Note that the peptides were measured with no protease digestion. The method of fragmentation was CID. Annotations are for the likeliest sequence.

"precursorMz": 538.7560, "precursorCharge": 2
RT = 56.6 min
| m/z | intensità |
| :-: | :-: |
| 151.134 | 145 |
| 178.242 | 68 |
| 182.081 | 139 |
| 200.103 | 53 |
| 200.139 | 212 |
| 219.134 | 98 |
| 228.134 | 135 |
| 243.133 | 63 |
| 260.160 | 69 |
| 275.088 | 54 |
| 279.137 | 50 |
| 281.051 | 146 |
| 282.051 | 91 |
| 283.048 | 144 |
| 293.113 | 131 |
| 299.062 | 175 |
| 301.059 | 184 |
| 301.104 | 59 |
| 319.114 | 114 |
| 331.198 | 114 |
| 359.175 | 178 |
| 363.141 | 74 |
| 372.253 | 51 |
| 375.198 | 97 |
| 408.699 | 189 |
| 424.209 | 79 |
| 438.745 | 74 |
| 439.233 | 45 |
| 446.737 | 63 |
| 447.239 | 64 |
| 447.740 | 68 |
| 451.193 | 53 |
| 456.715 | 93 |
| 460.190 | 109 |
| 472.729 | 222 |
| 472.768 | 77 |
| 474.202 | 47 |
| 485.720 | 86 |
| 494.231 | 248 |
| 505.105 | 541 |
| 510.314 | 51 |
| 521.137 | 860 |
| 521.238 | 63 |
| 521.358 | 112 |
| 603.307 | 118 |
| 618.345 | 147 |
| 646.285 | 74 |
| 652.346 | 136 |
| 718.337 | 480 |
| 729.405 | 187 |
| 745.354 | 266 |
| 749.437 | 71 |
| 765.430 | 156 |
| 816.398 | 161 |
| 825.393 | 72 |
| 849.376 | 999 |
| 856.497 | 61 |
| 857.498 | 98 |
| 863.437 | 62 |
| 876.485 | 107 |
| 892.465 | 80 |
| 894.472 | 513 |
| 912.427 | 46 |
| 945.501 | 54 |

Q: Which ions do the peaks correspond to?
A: y3 = 375.198 | y5 = 603.307 | y6 = 718.337 | y7 = 849.376 | b2 = 228.134 | b3 = 359.175 | b4 = 474.202 | b8²⁺ = 494.231 | y8-H2O²⁺ = 472.729 | b8-NH3²⁺ = 485.720 | a2 = 200.139

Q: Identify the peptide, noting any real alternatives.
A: NLMDDIERA (prob. 0.99)